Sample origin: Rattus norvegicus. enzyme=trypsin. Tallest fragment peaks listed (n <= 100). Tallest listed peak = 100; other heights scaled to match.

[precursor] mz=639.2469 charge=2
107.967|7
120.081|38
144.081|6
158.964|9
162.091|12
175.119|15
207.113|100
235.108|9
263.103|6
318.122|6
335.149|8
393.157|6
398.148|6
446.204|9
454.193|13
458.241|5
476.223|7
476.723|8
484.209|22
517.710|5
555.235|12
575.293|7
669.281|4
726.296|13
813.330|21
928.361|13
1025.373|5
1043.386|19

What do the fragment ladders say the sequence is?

The precursor ion at m/z 639.2469 carries charge 2+, so its neutral mass is 1276.479 Da.

y series, read from the C-terminus, starting from water plus a proton (19.018):
y1 175.119: +156.101 = R
y2 335.149: +160.030 = C(+57.02)
y4 555.235: +220.086 = maybe G + Y; order not shown
y5 669.281: +114.046 = N
y6 726.296: +57.015 = G
y7 813.330: +87.034 = S
y8 928.361: +115.031 = D
y9 1043.386: +115.025 = D
Final y -> MH+: 234.10 = maybe A + Y, or F + S, or H + P; order not shown

Partial sequence: <234.10>DDSGN<220.086>C[+57.0215]R.

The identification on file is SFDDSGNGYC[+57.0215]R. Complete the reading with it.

SF weighs 234.100, for the gap of 234.10.
GY weighs 220.085, for the gap of 220.086.
Peptide mass: 1276.478 Da (calculated).

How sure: 0.99
Explained peaks:
175.12,y1
335.15,y2
555.24,y4
669.28,y5
726.30,y6
813.33,y7
928.36,y8
1043.39,y9
235.11,b2
318.12,y2-NH3
1025.37,y9-H2O
207.11,a2
263.10,internal-FD
120.08,Imm-F